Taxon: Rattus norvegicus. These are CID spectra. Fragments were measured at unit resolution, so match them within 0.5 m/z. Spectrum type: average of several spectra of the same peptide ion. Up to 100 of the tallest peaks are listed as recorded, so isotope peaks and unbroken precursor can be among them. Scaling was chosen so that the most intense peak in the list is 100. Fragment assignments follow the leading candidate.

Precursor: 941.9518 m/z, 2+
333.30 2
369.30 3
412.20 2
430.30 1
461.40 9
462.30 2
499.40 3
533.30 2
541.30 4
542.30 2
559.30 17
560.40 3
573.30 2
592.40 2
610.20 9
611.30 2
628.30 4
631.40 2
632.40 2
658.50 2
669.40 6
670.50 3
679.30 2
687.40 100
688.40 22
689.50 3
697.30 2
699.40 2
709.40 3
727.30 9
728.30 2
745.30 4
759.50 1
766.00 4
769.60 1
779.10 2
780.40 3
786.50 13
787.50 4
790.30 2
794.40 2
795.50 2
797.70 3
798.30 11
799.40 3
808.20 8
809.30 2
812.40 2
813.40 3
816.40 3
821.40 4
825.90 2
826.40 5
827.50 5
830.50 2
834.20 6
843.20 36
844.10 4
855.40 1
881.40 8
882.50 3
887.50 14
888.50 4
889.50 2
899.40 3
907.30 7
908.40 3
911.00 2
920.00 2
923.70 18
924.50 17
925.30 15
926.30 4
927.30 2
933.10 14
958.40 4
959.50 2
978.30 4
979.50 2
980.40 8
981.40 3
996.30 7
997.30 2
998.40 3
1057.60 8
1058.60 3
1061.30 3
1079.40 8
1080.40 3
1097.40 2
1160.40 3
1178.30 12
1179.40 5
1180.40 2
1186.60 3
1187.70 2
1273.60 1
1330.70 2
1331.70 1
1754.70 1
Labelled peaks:
y4: 461.40
y6 +PE: 687.40
y7 +V: 786.50
y8 +T: 887.50
y10 +VA: 1057.60
y11 +E: 1186.60
y13 +GS: 1330.70
y15++ +PC: 766.00
y16++ +G: 794.40
y17++ +P: 843.20
b7: 610.20
b8 +S: 697.30
b9 +E: 826.40
b11 +VA: 996.30
y5-NH3: 573.30
b8-H2O: 679.30
b9-H2O: 808.20
b10-H2O: 907.30
b12-H2O: 1079.40
a9: 798.30
p-H2O++: 933.10
y4 13C: 462.30
b7 13C: 611.30
y6 13C: 688.40
y7 13C: 787.50
y8 13C: 888.50
b11 13C: 997.30
y10 13C: 1058.60
y11 13C: 1187.70
y13 13C: 1331.70
Leading candidate: Q[-17.0265]SPGPCGSEVATVPETGRK (prob. 99%)
Monoisotopic mass: 1881.8891 Da
Share of listed intensity explained: 53%
Source protein: Alpha-1-inhibitor 3 (A1i3, P14046)
Protein's organism: Rattus norvegicus
Order not shown by the fragments: Q1-S2, P5-C6, V10-A11, P14-E15, T16-K19